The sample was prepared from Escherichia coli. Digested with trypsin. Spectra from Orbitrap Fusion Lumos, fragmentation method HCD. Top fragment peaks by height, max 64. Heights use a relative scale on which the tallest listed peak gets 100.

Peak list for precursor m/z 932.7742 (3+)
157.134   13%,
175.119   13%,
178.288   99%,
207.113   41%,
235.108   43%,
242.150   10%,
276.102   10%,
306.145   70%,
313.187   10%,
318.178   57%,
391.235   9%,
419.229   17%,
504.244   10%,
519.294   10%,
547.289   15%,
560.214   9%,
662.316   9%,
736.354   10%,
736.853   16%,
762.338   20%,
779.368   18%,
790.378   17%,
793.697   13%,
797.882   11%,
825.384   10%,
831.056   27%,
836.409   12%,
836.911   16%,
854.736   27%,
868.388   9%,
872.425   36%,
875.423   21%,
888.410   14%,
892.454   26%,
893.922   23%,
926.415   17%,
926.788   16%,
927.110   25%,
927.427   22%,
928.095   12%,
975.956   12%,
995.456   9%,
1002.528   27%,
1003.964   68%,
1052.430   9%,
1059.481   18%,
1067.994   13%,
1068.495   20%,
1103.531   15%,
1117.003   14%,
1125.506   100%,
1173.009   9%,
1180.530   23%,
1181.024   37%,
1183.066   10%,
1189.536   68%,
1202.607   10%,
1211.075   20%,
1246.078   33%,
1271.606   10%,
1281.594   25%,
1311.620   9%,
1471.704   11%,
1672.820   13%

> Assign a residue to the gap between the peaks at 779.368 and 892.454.
A gap of 113.086 fits leucine or isoleucine (L/I), residue mass 113.084.

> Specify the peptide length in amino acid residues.
Residue count: 25.

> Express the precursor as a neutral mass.
The m/z less the proton mass (1.00728), all multiplied by 3, is 2795.301 Da.

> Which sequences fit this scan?
AYALQDQGYDTVEANHQLGFAADE[Methyl]R (0.90)

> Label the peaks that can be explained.
mz,ion
175.12,y1 +R
318.18,y2 +E[Methyl]
504.24,y4 +AD
779.37,y7 +GFA
892.45,y8 +L
1271.61,y11 +NHQ
1471.70,y13 +EA
736.35,y13++
836.41,y15++ +TV
893.92,y16++ +D
1003.96,y18++ +GY
1067.99,y19++ +Q
1189.54,y21++ +QD
1246.08,y22++ +L
831.06,y22+++
1281.59,y23++ +A
854.74,y23+++
235.11,b2 +AY
306.15,b3 +A
419.23,b4 +L
547.29,b5 +Q
662.32,b6 +D
790.38,b7 +Q
762.34,y7-NH3
875.42,y8-NH3
995.46,y18-NH3++
1059.48,y19-NH3++
1117.00,y20-NH3++
1180.53,y21-H2O++
1181.02,y21-NH3++
207.11,a2
391.24,a4
519.29,a5
242.15,internal-LQ
313.19,internal-ALQ
736.85,y13++ 13C
836.91,y15++ 13C
1068.50,y19++ 13C